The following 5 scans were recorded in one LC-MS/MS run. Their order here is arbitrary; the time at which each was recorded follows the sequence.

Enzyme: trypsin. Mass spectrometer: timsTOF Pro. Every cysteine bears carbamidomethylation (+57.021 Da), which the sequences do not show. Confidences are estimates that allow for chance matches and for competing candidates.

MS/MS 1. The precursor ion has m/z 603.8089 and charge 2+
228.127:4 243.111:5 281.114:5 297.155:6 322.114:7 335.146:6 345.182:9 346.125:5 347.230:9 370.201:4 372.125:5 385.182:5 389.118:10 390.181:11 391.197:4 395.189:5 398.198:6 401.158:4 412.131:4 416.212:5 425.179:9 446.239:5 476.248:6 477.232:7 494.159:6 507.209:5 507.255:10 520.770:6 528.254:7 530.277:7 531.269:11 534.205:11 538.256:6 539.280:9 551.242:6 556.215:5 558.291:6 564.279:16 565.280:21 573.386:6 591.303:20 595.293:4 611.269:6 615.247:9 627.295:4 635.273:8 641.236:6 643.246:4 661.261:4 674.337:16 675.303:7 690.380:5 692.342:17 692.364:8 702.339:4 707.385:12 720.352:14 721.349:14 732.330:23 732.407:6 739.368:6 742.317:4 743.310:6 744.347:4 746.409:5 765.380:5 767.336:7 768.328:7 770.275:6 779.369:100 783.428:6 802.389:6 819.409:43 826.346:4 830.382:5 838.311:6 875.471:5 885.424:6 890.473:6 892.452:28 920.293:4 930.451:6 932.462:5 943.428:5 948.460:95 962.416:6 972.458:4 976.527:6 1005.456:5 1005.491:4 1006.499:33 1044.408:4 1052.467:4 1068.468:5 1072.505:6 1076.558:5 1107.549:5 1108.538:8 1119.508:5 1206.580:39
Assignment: VTNLSQGCTVK, probability 0.99
Fragment matches:
- 347.230: y3
- 507.255: y4
- 564.279: y5
- 692.342: y6
- 779.369: y7
- 892.452: y8
- 1006.499: y9
- 1107.549: y10
- 674.337: y6-18
- 675.303: y6-17
- 297.155: b3-18
- 943.428: b9-18
- 595.293: precursor-17(2+)
- 416.212: internal TNLS
tR = 14.4 min

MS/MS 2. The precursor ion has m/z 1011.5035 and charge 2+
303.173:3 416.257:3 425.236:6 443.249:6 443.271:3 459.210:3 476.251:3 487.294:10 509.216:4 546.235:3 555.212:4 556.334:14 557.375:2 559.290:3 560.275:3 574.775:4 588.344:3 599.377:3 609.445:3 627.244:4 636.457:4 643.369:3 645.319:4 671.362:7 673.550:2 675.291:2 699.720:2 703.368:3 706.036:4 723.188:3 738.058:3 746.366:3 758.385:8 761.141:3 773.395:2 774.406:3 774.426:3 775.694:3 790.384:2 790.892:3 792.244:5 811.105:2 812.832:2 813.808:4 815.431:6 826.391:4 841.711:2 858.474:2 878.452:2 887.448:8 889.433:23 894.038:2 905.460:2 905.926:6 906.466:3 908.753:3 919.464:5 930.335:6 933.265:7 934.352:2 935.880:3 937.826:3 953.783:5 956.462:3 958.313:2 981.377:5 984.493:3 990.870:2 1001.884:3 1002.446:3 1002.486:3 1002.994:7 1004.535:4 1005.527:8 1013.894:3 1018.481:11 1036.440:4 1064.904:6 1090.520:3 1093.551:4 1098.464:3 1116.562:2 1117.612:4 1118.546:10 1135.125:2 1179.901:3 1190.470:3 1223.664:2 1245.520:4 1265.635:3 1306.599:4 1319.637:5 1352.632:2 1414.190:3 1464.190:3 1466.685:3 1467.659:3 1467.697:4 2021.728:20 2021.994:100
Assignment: LVTELDSFVEDADTAIQR, probability 0.99
Fragment matches:
- 303.173: y2
- 416.257: y3
- 487.294: y4
- 588.344: y5
- 703.368: y6
- 774.406: y7
- 889.433: y8
- 1018.481: y9
- 1466.685: y13
- 790.384: y14(2+)
- 443.249: b4
- 556.334: b5
- 671.362: b6
- 758.385: b7
- 905.460: b8
- 1004.535: b9
- 1319.637: b12
- 425.236: b4-18
- 887.448: b8-18
- 643.369: a6
- 1002.486: precursor-18(2+)
- 1002.994: precursor-17(2+)
- 2021.994: precursor
- 459.210: internal TELD
- 790.892: y14(2+) isotope
- 1467.697: y13 isotope
tR = 85.1 min

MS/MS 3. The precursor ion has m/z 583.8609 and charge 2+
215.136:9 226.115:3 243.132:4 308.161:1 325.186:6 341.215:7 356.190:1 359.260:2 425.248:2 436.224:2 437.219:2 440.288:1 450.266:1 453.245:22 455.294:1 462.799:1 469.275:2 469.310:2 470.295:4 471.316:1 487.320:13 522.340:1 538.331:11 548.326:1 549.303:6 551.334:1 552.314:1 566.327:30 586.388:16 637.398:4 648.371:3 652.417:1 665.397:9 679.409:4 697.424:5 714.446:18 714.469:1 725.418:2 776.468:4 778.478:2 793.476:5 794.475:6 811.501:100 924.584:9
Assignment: ELLPQVQLVK, probability 0.99
Fragment matches:
- 359.260: y3
- 487.320: y4
- 586.388: y5
- 714.446: y6
- 811.501: y7
- 924.584: y8
- 462.799: y8(2+)
- 243.132: b2
- 469.310: y4-18
- 470.295: y4-17
- 697.424: y6-17
- 794.475: y7-17
- 215.136: a2
- 226.115: internal PQ
- 325.186: internal PQV
- 341.215: internal VQL
- 356.190: internal QVQ
- 453.245: internal PQVQ
- 469.275: internal QVQL
- 566.327: internal PQVQL
- 665.397: internal PQVQLV
tR = 66.1 min

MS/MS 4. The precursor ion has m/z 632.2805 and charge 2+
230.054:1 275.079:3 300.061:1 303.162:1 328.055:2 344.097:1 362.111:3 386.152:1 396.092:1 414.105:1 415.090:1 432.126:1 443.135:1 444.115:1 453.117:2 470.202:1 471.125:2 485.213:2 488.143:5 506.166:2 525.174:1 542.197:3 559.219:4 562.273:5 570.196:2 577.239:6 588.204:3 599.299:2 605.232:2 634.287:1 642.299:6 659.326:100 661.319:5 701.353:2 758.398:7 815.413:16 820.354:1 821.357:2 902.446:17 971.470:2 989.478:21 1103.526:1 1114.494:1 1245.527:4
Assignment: CNSSGVPGGICR, probability 0.99
Fragment matches:
- 562.273: y5
- 659.326: y6
- 758.398: y7
- 815.413: y8
- 902.446: y9
- 989.478: y10
- 1103.526: y11
- 275.079: b2
- 362.111: b3
- 506.166: b5
- 605.232: b6
- 642.299: y6-17
- 971.470: y10-18
- 344.097: b3-18
- 588.204: b6-17
- 577.239: a6
- 485.213: internal PGGIC
tR = 19.5 min

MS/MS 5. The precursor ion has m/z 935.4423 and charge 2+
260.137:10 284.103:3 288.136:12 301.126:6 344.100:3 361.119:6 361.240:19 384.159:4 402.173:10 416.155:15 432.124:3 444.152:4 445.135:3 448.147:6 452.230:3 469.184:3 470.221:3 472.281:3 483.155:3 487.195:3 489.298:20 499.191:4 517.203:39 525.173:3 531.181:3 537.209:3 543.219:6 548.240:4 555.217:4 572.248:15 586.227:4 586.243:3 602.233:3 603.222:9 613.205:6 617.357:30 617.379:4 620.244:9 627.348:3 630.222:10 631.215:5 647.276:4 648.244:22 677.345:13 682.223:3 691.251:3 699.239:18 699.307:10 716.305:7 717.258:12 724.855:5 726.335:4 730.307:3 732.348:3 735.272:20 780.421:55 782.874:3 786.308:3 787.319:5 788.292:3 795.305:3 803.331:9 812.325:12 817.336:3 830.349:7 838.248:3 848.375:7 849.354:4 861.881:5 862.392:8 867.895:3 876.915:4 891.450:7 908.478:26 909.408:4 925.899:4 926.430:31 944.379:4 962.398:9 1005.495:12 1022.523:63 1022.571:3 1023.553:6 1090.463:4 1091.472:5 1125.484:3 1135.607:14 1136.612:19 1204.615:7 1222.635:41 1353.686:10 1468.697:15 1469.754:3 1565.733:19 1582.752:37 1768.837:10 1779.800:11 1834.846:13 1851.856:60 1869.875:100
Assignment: TWNDMSINQYQQTLK, probability 0.99
Fragment matches:
- 361.240: y3
- 489.298: y4
- 617.357: y5
- 780.421: y6
- 908.478: y7
- 1022.523: y8
- 1135.607: y9
- 1222.635: y10
- 1353.686: y11
- 677.345: y11(2+)
- 1468.697: y12
- 1582.752: y13
- 1768.837: y14
- 288.136: b2
- 402.173: b3
- 517.203: b4
- 648.244: b5
- 735.272: b6
- 848.375: b7
- 962.398: b8
- 1090.463: b9
- 472.281: y4-17
- 891.450: y7-17
- 1005.495: y8-17
- 1204.615: y10-18
- 726.335: y12-17(2+)
- 1565.733: y13-17
- 782.874: y13-18(2+)
- 384.159: b3-18
- 499.191: b4-18
- 630.222: b5-18
- 631.215: b5-17
- 717.258: b6-18
- 830.349: b7-18
- 944.379: b8-18
- 260.137: a2
- 620.244: a5
- 926.430: precursor-18(2+)
- 1869.875: precursor
- 301.126: internal WN
- 361.119: internal NDM
- 416.155: internal WND
- 448.147: internal NDMS
- 1091.472: b9 isotope
- 1136.612: y9 isotope
tR = 62.5 min